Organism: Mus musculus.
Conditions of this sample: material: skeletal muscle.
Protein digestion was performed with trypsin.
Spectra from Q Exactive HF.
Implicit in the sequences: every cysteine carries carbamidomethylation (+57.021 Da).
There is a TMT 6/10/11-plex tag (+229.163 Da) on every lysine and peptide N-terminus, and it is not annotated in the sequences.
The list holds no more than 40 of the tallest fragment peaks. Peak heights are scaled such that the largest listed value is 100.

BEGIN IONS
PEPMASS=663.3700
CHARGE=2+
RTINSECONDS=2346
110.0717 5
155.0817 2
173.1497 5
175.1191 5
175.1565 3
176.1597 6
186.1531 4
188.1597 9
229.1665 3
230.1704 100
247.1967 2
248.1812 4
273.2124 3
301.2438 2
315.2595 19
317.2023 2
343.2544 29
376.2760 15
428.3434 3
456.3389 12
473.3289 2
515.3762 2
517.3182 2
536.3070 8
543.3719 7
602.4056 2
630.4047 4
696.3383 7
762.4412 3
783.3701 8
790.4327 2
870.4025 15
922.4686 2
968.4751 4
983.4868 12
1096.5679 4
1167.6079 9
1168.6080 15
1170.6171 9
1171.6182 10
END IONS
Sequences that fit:
1. LLSSCCK (prob. 0.98)
Modifications: only the fixed ones; Molecular formula: C50[13C]8H102N12[15N]2O16S2; Matched intensity: 69%; Cleavages seen: 6 of 6; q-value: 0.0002; Order taken from the database: none
Fragment ions:
230.1704  tag ion
315.2595  a1
343.2544  b1
376.2760  y1
428.3434  a2
456.3389  b2
515.3762  a3
536.3070  y2
543.3719  b3
602.4056  a4
630.4047  b4
696.3383  y3
762.4412  a5
783.3701  y4
790.4327  b5
870.4025  y5
983.4868  y6